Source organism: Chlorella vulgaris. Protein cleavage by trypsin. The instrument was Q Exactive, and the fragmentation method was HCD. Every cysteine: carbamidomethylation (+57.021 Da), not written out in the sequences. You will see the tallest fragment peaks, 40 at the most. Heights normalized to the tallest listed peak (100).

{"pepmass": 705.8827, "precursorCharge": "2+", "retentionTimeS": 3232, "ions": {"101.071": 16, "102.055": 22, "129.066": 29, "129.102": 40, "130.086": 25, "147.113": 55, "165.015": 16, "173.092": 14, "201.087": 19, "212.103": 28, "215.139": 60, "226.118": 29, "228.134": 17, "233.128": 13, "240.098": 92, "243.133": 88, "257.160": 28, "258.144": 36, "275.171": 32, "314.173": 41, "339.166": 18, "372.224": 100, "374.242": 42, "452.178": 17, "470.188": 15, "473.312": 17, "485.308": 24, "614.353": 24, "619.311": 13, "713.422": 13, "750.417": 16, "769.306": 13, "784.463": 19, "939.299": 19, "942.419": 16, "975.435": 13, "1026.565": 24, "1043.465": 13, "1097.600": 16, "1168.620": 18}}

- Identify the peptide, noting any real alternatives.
  1. IEAAGGQAVELPQK (0.99)

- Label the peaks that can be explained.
  101.07	Q immonium
102.06	E immonium
129.07	internal AG
129.10	y(1)-H2O
130.09	y(1)-NH3
147.11	y(1)
173.09	internal EA-CO
201.09	internal EA
215.14	a(2)
226.12	internal PQ
243.13	b(2)
257.16	y(2)-H2O
258.14	y(2)-NH3
275.17	y(2)
314.17	b(3)
372.22	y(3)
485.31	y(4)
614.35	y(5)
713.42	y(6)
784.46	y(7)
1026.57	y(10)
1097.60	y(11)
1168.62	y(12)

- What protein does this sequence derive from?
  Large ribosomal subunit protein uL15/eL18 domain-containing protein (D9Q98_002976, A0A9D4TUH4), residues 195 to 208.

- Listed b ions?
  b2 and b3.

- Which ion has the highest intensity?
  Ion y(3) is the peak at m/z 372.224: the last 3 residues (PQK), charge 1+.